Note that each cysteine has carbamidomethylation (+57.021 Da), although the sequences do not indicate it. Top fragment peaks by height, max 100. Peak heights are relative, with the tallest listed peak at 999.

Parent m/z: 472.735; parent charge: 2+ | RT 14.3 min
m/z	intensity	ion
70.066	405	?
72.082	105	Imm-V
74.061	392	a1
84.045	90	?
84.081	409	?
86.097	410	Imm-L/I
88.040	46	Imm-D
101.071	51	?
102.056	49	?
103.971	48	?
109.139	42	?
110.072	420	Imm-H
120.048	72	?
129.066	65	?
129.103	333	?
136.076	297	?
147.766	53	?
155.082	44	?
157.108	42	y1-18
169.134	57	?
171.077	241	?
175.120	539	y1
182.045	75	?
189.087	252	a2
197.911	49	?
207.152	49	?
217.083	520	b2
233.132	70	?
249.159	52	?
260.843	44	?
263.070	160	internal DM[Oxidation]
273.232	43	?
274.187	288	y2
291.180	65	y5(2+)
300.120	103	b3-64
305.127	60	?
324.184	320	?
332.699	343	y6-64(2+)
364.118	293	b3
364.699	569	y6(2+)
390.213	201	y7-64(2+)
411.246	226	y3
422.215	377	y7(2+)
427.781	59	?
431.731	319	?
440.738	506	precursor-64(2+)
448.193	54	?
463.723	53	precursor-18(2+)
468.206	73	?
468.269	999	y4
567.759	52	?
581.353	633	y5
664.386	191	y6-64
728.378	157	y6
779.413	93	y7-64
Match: TDM[Oxidation]LGHVR
How sure: 99%
Alternative assignments: none in contention
Modifications: oxidation on M3; Calculated mass: 943.4546 Da; Matched intensity: 69%; Species: Homo sapiens; Measured neutral mass: 943.455 Da; Order not shown by the fragments: none

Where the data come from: The specimen is from Homo sapiens. The sample: treatment: SP1 motif DNA; method: label-free. Enzyme used for proteolysis: trypsin. Peptide fragmentation: HCD.